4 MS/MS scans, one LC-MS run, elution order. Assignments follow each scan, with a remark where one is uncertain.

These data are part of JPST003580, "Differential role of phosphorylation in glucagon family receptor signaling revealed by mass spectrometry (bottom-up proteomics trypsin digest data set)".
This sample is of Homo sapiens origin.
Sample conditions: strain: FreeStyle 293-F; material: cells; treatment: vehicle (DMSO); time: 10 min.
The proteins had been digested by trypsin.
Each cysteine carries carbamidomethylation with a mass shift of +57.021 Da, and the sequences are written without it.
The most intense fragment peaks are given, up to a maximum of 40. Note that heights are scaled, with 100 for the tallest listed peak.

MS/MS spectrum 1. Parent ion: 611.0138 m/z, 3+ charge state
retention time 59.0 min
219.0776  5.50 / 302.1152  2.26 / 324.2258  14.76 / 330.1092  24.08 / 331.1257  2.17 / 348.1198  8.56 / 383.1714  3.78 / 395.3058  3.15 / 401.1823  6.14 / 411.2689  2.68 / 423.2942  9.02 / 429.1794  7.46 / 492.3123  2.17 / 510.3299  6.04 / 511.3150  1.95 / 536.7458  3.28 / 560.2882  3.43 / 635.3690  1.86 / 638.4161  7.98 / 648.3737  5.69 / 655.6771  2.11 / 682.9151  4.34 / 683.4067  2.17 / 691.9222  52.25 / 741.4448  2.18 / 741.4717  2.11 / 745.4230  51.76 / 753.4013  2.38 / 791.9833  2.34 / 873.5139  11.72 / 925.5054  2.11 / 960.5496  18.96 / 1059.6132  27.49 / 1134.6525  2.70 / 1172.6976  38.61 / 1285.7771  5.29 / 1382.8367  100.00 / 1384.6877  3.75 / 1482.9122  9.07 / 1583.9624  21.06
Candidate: no reliable match

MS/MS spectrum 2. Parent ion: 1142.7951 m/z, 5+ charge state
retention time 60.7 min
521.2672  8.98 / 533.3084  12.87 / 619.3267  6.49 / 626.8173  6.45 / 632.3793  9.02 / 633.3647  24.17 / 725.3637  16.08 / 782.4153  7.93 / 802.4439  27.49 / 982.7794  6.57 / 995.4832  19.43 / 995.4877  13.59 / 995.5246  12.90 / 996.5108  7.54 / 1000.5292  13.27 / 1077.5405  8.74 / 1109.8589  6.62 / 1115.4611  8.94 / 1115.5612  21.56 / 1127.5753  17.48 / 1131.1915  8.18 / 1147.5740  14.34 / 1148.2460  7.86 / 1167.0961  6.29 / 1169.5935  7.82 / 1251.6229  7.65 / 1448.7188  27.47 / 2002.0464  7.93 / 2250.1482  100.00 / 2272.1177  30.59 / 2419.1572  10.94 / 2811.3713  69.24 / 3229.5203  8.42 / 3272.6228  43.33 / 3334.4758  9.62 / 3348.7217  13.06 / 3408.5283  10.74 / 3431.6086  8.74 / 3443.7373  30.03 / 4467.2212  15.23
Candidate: no reliable match

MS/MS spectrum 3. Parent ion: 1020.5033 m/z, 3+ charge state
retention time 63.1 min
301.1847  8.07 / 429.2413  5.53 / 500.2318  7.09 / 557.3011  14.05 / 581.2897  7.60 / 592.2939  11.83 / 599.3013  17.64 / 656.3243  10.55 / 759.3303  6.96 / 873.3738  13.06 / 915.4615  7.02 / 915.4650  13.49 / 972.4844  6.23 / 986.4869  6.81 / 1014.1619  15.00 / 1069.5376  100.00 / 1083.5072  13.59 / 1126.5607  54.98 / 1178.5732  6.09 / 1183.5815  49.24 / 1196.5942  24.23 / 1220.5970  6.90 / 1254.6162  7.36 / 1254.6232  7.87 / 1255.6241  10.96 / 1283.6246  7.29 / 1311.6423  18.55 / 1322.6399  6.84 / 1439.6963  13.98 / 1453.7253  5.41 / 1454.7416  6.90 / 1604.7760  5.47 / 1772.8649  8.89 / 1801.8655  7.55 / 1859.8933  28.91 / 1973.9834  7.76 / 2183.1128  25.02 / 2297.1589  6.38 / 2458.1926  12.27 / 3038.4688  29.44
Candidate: unidentified

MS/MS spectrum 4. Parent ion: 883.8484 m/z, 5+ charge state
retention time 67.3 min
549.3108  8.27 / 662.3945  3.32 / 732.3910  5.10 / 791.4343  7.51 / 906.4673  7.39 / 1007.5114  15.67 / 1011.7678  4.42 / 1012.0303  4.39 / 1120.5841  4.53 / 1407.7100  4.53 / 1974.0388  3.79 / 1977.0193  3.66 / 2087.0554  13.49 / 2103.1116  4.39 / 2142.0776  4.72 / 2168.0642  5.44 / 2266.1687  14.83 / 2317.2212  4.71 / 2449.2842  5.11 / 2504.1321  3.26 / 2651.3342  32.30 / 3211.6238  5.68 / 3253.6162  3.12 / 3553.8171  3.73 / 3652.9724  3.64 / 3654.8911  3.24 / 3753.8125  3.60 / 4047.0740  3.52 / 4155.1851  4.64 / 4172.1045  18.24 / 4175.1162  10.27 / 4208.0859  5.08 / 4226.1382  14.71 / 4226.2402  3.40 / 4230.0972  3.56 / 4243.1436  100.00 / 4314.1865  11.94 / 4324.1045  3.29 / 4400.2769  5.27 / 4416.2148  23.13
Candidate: unassigned